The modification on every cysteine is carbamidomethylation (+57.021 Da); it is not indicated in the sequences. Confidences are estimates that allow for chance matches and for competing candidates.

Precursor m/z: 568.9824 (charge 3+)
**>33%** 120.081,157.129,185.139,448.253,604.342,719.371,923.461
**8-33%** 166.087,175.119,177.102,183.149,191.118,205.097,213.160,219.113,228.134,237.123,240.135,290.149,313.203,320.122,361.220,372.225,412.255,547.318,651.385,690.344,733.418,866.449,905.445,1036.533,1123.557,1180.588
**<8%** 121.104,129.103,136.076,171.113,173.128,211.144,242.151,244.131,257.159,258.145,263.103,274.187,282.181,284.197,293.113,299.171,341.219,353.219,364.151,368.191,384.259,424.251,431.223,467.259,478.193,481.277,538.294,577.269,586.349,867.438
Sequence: AIVGALGSLGFDGVSSVR
Probability: 0.99
Close rivals: none
Formula: C75H125N21O24 | Calculated monoisotopic mass: 1703.9206 Da | Error: +2.8 ppm | Residues the ladder does not order: A1-V3
Assignments: 175.119: y1; 274.187: y2; 361.220: y3; 448.253: y4; 547.318: y5; 604.342: y6; 719.371: y7; 866.449: y8; 923.461: y9; 1036.533: y10; 1123.557: y11; 1180.588: y12; 284.197: b3; 341.219: b4; 412.255: b5; 257.159: y2-NH3; 431.223: y4-NH3; 905.445: y9-H2O; 651.385: b8-H2O; 384.259: a5; 171.113: internal LG; 177.102: internal GF-CO; 205.097: internal GF; 213.160: internal IV; 228.134: internal VGA; 240.135: internal LGS-H2O; 242.151: internal GAL; 244.131: internal GVS; 258.145: internal LGS; 263.103: internal FD; 299.171: internal GALG; 320.122: internal GFD; 120.081: Imm-F

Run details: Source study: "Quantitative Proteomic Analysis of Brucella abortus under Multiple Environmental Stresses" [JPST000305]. The specimen is from Brucella abortus. Sample details: strain: 104-M; material: cells. The proteins were cleaved with trypsin. Measurements were performed with Q Exactive as the instrument.